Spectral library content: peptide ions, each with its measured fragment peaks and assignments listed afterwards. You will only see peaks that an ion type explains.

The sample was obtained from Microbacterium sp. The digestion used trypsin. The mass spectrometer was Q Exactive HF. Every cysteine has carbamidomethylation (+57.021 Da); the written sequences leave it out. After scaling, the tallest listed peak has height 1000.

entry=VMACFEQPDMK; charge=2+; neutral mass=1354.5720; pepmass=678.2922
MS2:
104.053 [156] imm. M
120.081 [660] imm. F
129.102 [940] y(1)-H2O
147.112 [137] y(1)
203.121 [1000] a(2)
231.116 [461] b(2)
232.075 [175] int(AC)
278.152 [336] y(2)
490.233 [493] y(4)
601.259 [91] y(5)-NH3
747.330 [131] y(6)
894.399 [358] y(7)
1125.466 [407] y(9)
Estimated confidence: 99%